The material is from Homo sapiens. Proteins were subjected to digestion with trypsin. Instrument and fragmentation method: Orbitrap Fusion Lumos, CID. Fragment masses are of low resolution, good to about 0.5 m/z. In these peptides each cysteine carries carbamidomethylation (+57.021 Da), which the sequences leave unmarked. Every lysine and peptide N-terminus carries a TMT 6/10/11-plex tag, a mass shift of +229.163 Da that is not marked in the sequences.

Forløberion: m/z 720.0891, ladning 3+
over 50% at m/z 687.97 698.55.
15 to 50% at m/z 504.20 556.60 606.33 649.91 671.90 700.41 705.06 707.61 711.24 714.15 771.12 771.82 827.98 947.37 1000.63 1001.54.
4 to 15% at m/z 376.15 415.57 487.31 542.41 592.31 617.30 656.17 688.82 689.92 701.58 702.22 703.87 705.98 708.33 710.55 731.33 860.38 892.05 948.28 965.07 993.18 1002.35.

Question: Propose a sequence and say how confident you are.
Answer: NKEGPQVSENLQK
Reliability: near certain, 99%

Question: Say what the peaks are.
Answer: 376.15 (y1), 504.20 (y2), 617.30 (y3), 731.33 (y4), 860.38 (y5), 947.37 (y6), 415.57 (b3 2+), 556.60 (b6 2+), 606.33 (b7 2+), 649.91 (b8 2+), 771.82 (b10 2+), 827.98 (b11 2+), 892.05 (b12 2+), 948.28 (y6 isotope)

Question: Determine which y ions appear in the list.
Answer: y1, y2, y3, y4, y5 and y6.

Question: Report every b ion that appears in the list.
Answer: b3, b6, b7, b8, b10, b11 and b12.